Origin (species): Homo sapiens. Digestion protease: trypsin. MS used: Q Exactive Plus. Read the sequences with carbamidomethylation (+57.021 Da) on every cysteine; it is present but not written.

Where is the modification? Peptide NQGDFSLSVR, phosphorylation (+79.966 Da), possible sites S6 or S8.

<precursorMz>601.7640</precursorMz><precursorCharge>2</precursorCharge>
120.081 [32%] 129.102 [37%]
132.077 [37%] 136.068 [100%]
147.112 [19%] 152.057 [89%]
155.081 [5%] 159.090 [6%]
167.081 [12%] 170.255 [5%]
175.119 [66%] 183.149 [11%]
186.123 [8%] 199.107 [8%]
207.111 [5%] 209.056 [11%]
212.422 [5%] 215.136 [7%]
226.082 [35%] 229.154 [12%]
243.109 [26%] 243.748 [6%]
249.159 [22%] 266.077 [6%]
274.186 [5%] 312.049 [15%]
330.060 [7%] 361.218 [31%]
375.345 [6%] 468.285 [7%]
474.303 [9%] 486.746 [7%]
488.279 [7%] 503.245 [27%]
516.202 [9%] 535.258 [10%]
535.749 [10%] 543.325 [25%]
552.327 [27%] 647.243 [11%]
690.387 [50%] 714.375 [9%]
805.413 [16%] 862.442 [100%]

Supporting ion data: y3 at 361.218 and y4 at 474.303. Fit: S6, not S8. The site turns out to be S6: NQGDFS[+79.9663]LSVR.

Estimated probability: 0.99
Annotation: 120.081: Imm-F | 175.119: y1 | 226.082: b2-NH3 | 243.109: b2 | 274.186: y2 | 361.218: y3 | 474.303: y4 | 543.325: y5-H3PO4 | 690.387: y6-H3PO4 | 805.413: y7-H3PO4 | 862.442: y8-H3PO4